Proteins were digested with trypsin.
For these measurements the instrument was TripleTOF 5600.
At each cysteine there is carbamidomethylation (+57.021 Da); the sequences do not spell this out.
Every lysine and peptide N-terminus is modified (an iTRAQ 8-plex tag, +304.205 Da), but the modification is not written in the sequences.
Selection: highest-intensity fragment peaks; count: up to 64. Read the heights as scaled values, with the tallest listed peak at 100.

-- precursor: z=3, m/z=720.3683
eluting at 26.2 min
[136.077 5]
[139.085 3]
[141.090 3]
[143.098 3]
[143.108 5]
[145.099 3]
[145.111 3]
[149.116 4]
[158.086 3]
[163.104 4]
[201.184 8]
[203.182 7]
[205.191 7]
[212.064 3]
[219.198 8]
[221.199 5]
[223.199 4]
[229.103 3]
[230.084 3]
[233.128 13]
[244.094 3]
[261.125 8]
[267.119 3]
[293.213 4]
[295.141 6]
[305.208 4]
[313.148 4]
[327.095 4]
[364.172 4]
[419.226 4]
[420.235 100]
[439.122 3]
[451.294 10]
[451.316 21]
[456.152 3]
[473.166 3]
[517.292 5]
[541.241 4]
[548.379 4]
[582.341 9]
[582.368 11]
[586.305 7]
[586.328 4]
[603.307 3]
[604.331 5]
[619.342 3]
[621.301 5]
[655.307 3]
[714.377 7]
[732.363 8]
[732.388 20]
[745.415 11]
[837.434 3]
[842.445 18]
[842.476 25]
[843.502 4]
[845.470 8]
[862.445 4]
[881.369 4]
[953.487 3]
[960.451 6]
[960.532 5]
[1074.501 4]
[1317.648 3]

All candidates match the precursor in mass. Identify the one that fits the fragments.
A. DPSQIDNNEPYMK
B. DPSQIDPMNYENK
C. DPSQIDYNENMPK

A.

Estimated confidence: confident, 99%
Identified fragments:
136.077: immonium Y
233.128: internal PY-CO
244.094: internal NE
261.125: internal PY
420.235: b1
451.316: y1
473.166: internal DNNE
517.292: b2
582.368: y2
586.305: b3-H2O
604.331: b3
655.307: internal PSQIDN
714.377: parent-H2O+++
732.388: b4
745.415: y3
842.476: y4
845.470: b5
1317.648: b9